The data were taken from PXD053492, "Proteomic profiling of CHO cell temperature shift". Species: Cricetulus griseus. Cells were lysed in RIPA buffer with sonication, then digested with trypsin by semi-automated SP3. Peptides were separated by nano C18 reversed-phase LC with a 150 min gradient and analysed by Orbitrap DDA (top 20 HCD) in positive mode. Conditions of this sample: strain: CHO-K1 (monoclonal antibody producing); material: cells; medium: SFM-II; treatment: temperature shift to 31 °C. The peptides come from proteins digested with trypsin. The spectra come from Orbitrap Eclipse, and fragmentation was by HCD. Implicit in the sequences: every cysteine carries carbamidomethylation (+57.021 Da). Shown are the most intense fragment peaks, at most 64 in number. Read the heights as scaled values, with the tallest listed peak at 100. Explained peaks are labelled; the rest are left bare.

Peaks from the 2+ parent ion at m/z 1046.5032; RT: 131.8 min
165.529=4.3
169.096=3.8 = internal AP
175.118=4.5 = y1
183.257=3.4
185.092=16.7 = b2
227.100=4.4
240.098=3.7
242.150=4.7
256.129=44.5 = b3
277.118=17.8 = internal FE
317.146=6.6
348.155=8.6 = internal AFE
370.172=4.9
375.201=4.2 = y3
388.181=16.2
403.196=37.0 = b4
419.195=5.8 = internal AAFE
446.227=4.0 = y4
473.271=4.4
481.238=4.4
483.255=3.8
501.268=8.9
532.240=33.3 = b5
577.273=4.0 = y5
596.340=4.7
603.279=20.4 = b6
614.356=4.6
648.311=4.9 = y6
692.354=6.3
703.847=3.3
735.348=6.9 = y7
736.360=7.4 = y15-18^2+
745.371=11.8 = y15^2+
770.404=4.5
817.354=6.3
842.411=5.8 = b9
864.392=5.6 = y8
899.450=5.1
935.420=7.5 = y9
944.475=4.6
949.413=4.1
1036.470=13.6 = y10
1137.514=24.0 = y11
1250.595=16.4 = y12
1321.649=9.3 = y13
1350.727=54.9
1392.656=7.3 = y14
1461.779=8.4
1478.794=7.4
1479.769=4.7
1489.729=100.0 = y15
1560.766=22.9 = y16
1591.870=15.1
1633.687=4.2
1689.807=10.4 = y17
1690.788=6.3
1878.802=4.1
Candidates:
- (ac)-AAAFEAPAALTTAESAMAAER 99%
Mods: acetylation on the N-terminus | Chemical formula: C89H142N24O32S | Theoretical neutral mass: 2090.9943 Da | Mass error: -1.2 ppm | Explained intensity: 68% | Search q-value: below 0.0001 | Protein match: Probable ATP-dependent RNA helicase DDX20 (Ddx20, A0A8C2QHV1) | Position in protein: 2-22 | Observed mass: 2090.992 Da | Order not shown by the fragments: A1-A2, A19-E20
Looks chimeric with: TSQAILQPVLAAEDFTIFK (2+), giving b3 317.15, b4 388.18, b5 501.27, y6 770.40, y7 899.45, y12 1350.73, y13 1478.79, y14 1591.87